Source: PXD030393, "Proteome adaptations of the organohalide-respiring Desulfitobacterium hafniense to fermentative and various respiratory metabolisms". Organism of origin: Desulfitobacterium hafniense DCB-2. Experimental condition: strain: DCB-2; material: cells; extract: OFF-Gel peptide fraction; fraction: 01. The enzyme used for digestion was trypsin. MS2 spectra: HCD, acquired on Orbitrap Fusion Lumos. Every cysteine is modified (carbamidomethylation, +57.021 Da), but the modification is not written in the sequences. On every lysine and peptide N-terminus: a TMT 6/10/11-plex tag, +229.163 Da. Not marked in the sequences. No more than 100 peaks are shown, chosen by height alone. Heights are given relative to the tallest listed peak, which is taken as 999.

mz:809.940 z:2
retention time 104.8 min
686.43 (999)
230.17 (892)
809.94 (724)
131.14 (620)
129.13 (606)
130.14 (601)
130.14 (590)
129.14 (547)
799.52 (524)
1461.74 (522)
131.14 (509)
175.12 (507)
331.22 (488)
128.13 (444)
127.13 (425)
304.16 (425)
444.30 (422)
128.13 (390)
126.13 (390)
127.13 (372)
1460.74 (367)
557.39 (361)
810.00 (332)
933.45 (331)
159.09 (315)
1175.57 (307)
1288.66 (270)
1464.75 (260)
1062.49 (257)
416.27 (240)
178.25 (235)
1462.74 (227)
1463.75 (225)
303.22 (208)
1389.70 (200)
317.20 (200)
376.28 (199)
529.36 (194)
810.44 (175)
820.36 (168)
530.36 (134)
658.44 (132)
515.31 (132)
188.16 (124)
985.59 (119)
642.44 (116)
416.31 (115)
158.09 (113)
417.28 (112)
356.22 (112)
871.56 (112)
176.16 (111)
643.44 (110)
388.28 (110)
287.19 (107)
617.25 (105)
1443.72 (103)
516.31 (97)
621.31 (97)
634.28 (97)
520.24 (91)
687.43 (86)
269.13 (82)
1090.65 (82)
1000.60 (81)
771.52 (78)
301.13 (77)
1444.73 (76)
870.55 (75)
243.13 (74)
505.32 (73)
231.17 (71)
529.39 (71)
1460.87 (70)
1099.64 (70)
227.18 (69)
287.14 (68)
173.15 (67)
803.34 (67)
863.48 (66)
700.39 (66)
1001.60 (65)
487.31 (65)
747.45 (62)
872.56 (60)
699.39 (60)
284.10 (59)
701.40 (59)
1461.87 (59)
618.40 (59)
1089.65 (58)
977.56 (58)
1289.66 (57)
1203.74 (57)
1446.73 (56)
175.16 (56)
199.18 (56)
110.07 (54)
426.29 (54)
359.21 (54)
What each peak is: 175.12 (y1 +R), 304.16 (y2 +E), 520.24 (y4 +SE), 634.28 (y5 +N), 820.36 (y6 +W), 933.45 (y7 +I), 1062.49 (y8 +E), 1175.57 (y9 +L), 1288.66 (y10 +L), 331.22 (b1 +T), 444.30 (b2 +L), 557.39 (b3 +L), 686.43 (b4 +E), 799.52 (b5 +I), 985.59 (b6 +W), 1099.64 (b7 +N), 158.09 (y1-NH3), 287.14 (y2-NH3), 617.25 (y5-NH3), 803.34 (y6-NH3), 426.29 (b2-H2O), 303.22 (a1), 416.31 (a2), 529.39 (a3), 658.44 (a4), 771.52 (a5), 809.94 (parent²⁺), 199.18 (internal-LL-CO), 227.18 (internal-LL), 243.13 (internal-LE), 301.13 (internal-WN), 356.22 (internal-LLE), 159.09 (imm(W)), 230.17 (cleaved tag), 126.13 (tag reporter), 127.13 (tag reporter), 127.13 (tag reporter), 128.13 (tag reporter), 128.13 (tag reporter), 129.13 (tag reporter), 129.14 (tag reporter), 130.14 (tag reporter), 130.14 (tag reporter), 131.14 (tag reporter), 131.14 (tag reporter), 231.17 (cleaved tag iso1), 687.43 (b4 iso1), 810.44 (parent²⁺ iso1), 1289.66 (y10 iso1)
Peptide matches:
* TLLEIWNSEER	99%
Modifications: only the fixed ones; Molecular formula: C69[13C]4H116N17[15N]O23; Calculated mass: 1617.8565 Da; Matched intensity: 70%; Source protein: Radical SAM domain protein (Dhaf_4173, B8FTT9); Position in protein: 273-283; Observed mass: 1617.865 Da